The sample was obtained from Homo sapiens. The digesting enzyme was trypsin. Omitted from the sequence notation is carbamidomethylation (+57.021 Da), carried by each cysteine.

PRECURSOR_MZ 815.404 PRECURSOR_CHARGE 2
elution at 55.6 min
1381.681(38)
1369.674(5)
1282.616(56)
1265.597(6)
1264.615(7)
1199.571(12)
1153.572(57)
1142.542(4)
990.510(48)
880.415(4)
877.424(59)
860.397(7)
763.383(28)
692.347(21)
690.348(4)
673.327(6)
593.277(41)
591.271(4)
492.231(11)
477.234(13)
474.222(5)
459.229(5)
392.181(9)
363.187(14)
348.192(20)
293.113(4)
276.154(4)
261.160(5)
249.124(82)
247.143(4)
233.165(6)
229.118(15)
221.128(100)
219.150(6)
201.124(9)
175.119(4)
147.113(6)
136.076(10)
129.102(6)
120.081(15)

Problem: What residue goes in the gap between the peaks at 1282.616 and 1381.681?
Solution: The residue mass of valine (V) is 99.068, which matches the gap of 99.065.

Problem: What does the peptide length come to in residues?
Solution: A total of 14 residues.

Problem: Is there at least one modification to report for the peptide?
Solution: None.

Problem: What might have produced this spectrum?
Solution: TFVEYLNAVTESEK (99%)

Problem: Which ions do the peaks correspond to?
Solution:
m/z 221.128: a2
m/z 249.124: b2
m/z 877.424: y8
m/z 1153.572: y10
m/z 1282.616: y11
m/z 990.510: y9
m/z 593.277: y5
m/z 1381.681: y12
m/z 763.383: y7
m/z 692.347: y6
m/z 348.192: b3
m/z 229.118: int(VE)
m/z 120.081: Imm-F
m/z 363.187: y3
m/z 477.234: b4
m/z 492.231: y4
m/z 136.076: Imm-Y
m/z 201.124: int(VT)
m/z 392.181: int(VEY)
m/z 860.397: y8-NH3
m/z 1264.615: y11-H2O
m/z 147.113: y1
m/z 129.102: y1-H2O
m/z 1265.597: y11-NH3
m/z 219.150: int(FV-CO)
m/z 474.222: y4-H2O
m/z 276.154: y2
m/z 247.143: int(FV)
m/z 293.113: int(EY)

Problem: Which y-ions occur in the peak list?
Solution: y1, y2, y3, y4, y5, y6, y7, y8, y9, y10, y11 and y12.